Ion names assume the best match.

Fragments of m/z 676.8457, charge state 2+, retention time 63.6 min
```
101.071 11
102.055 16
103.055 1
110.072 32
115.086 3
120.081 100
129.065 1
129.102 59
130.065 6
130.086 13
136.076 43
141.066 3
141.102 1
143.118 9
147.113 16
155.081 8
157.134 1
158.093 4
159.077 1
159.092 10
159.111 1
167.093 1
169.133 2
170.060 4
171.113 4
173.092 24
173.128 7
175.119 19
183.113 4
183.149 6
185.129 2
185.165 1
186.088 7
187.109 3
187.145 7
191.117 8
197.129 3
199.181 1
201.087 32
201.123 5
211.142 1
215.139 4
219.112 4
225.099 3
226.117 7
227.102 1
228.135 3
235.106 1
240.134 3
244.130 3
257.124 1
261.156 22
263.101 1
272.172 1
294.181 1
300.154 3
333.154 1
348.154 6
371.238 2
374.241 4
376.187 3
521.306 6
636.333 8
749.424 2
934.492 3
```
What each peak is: 102.055: E immonium | 120.081: F immonium | 129.102: y1-H2O | 130.086: y1-NH3 | 147.113: y1 | 157.134: AI-CO internal | 158.093: AN-CO internal | 173.092: a2 | 185.129: AI internal | 186.088: AN internal | 191.117: FA-CO internal | 201.087: b2 | 219.112: FA internal | 228.135: IN internal | 235.106: DF-CO internal | 244.130: y2-NH3 | 257.124: ANA internal | 261.156: y2 | 263.101: DF internal | 300.154: AID internal | 333.154: FAN internal | 348.154: b3 | 374.241: y3 | 376.187: IDF internal | 521.306: y4 | 636.333: y5 | 749.424: y6 | 934.492: y8
Candidate sequences: {"AEFANAIDFINK": "almost certain, 99%"}
Formula: C62H93N15O19
Calculated mass: 1351.6772 Da
Error: -0.3 ppm
Bonds covered: 9 of 11
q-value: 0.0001
Precursor neutral mass: 1351.677 Da
Order taken from the database: A1-E2, N5-A6

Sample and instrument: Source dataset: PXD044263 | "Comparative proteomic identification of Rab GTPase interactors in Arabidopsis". The sample derives from Arabidopsis thaliana. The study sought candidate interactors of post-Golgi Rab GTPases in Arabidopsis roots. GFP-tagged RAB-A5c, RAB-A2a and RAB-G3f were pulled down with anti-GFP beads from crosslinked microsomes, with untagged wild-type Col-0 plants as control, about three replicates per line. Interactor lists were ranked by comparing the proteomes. The sample: strain: Col-0; material: roots; treatment: naphthyl acetic acid; dose: 5 µM; time: 3 days after treatment (17 days growth); medium: 0.3x Murashige and Skoog, 1% sucrose, liquid; extract: anti-GFP co-immunoprecipitation of crosslinked microsomes. Protein digestion was performed with trypsin. The data come from Q Exactive.